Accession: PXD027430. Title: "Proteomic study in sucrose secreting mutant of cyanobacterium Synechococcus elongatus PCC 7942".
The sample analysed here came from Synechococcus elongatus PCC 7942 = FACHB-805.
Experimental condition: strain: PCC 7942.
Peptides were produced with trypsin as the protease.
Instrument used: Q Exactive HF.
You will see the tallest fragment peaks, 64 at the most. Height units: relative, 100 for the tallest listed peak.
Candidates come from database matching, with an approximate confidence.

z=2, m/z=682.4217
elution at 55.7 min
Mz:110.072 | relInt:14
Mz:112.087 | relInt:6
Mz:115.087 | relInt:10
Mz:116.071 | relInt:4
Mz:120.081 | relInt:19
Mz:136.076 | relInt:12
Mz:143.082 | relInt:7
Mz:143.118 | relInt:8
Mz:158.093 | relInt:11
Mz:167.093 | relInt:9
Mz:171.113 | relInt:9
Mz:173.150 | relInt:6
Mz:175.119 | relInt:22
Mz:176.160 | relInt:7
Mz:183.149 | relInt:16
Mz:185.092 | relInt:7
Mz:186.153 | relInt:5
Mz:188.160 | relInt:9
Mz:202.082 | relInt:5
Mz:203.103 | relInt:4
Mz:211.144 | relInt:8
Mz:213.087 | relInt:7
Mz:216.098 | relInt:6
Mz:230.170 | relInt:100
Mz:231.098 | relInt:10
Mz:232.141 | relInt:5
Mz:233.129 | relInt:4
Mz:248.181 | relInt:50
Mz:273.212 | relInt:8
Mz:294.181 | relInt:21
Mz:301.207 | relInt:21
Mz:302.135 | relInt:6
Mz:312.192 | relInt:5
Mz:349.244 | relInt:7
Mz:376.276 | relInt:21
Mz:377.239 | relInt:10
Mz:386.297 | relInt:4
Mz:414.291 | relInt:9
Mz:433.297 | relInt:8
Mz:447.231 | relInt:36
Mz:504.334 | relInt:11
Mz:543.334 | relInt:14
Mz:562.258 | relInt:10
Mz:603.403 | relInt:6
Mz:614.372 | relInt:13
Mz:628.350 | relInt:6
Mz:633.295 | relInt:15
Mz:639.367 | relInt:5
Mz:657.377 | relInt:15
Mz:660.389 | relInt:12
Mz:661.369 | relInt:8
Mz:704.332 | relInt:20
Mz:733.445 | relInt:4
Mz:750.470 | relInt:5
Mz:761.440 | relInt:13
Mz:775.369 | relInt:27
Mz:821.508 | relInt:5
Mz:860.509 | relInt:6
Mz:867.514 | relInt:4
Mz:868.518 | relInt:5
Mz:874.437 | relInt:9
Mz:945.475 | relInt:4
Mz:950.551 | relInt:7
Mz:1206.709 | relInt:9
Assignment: (tmt)-AIEAFVQK(tmt) (prob. 99%)
PTMs: a TMT 6/10/11-plex tag on the N-terminus and a TMT 6/10/11-plex tag on K8
Intensity explained: 35%
Bonds covered: 7 of 7
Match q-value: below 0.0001
From protein: Branched-chain-amino-acid aminotransferase (ilvE, Q31PG0)
Location: 82-89
Protein's organism: Synechococcus elongatus
Measured neutral mass: 1362.829 Da
Fragment annotation: 376.276 [y1+] | 504.334 [y2+] | 603.403 [y3+] | 750.470 [y4+] | 821.508 [y5+] | 950.551 [y6+] | 301.207 [b1+] | 414.291 [b2+] | 543.334 [b3+] | 614.372 [b4+] | 761.440 [b5+] | 860.509 [b6+] | 733.445 [y4-NH3+] | 273.212 [a1+] | 386.297 [a2+] | 120.081 [imm F] | 230.170 [cleaved tag]